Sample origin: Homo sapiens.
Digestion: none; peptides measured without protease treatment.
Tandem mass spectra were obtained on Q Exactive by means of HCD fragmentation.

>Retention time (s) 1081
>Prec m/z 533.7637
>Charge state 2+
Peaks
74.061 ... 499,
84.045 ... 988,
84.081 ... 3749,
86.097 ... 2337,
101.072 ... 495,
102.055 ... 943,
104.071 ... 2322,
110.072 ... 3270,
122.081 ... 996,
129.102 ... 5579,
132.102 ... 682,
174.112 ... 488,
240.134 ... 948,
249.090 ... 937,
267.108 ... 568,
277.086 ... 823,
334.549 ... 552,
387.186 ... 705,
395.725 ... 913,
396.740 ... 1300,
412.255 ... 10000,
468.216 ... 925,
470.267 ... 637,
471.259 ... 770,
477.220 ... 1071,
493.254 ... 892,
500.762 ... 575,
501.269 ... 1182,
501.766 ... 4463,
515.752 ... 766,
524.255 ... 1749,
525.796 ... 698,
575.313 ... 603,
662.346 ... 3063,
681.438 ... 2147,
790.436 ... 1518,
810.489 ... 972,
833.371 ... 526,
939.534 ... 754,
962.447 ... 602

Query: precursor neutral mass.
The calculation (m/z − 1.00728) × 2 returns 1065.513 Da.

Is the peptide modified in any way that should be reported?
Yes. Mods: oxidation on M1.

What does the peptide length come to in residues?
A total of 9 residues.

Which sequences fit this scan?
1. M[Oxidation]EKSSREAL (prob. 99%)

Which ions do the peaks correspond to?
m/z 84.045: immonium E-H2O
m/z 84.081: immonium K-NH3
m/z 86.097: immonium L/I
m/z 102.055: immonium E
m/z 132.102: y1
m/z 249.090: a2
m/z 277.086: b2
m/z 395.725: y7^2
m/z 468.216: b8^2
m/z 470.267: y4-H2O
m/z 471.259: y4-NH3
m/z 501.766: parent-CH4SO^2
m/z 575.313: y5
m/z 662.346: y6
m/z 790.436: y7

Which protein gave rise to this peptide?
mRNA export factor GLE1 (GLE1, Q53GS7), residues 191 to 199.